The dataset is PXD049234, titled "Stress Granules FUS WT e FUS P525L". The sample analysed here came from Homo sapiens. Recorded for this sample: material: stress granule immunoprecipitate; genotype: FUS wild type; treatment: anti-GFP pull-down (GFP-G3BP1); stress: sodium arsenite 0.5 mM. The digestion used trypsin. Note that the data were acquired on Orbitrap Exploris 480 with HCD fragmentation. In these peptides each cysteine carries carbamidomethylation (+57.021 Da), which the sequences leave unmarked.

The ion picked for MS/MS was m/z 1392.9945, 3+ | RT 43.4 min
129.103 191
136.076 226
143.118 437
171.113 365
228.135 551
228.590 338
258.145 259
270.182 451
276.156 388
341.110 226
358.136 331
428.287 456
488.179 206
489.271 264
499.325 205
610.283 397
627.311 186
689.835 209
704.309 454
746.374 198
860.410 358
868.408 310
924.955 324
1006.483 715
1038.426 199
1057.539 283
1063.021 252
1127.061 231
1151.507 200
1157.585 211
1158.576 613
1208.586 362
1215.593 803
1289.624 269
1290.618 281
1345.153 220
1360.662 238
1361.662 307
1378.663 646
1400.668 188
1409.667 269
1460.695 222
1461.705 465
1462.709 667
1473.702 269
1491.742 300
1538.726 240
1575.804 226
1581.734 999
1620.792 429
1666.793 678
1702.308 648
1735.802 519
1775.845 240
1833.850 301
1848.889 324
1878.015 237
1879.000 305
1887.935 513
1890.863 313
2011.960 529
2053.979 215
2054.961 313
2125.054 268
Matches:
- GLVQNDFAGISEEQCLYQIYIDELYGGLQRPSEDEK | secure
PTMs: only the fixed ones
Theoretical neutral mass: 4175.9634 Da
Matched intensity: 65%
Bond coverage: 22 of 35
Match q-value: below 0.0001
Neutral mass: 4175.962 Da
Order not fixed by the main ion series: G1-L2, Q4-D6, G9-I10, S11-E12, E13-Q14, C15-L16, G27-Q29, P31-D34, E35-K36
Peak annotations: {"y1-H2O": 129.10, "immonium Y": 136.08, "a2": 143.12, "b2": 171.11, "VQ internal": 228.14, "y2-H2O": 258.15, "b3": 270.18, "y2": 276.16, "QND internal": 358.14, "b6-NH3": 610.28, "b6": 627.31, "y12++": 689.84, "y6": 704.31, "y13++": 746.37, "y7": 860.41, "y15++": 868.41, "y16++": 924.96, "y17++": 1006.48, "y18++": 1063.02, "y19++": 1127.06, "y10": 1158.58, "y20++": 1208.59, "y11": 1215.59, "y22++": 1345.15, "y12": 1378.66, "y23-NH3++": 1400.67, "y24++": 1473.70, "y13": 1491.74, "y26++": 1581.73, "y14": 1620.79, "y28++": 1666.79, "y29++": 1702.31, "y15": 1735.80, "y30++": 1775.85, "y16": 1848.89, "y17": 2011.96, "y18": 2125.05}